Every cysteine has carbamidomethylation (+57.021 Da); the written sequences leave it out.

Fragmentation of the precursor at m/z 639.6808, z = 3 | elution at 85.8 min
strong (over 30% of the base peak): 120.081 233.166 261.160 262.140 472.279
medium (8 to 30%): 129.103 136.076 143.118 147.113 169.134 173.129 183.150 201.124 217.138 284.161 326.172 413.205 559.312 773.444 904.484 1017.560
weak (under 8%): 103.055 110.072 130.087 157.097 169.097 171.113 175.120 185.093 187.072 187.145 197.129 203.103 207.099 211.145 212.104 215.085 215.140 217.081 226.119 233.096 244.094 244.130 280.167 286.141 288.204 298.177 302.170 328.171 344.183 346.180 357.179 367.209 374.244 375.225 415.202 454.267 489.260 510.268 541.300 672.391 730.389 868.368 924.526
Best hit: SLTLLGEVYPNPAIMGNK
Certainty: 85%
Modifications: none
Monoisotopic mass: 1916.0077 Da
Error: +6.7 ppm
Intensity explained: 21%
Bond coverage: 5 of 17
Measured neutral mass: 1916.021 Da
Stretches of unproven order: S1-L2, L4-N11, P12-G16
Assignments: y1-H2O (129.10), y1-NH3 (130.09), Y immonium (136.08), y1 (147.11), a2 (173.13), b2 (201.12), y2-NH3 (244.13), y2 (261.16), b3-H2O (284.16), b3 (302.17), y7 (730.39)
Likely interfering peptide: IFIMTLSPIDK/2 at m/z 639.37, with y2 (262.14), b3 (374.24), y3 (375.23), y4 (472.28), y5 (559.31), y6 (672.39), y7 (773.44), y8 (904.48)

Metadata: Digestion enzyme: trypsin. Instrument of acquisition: Q Exactive.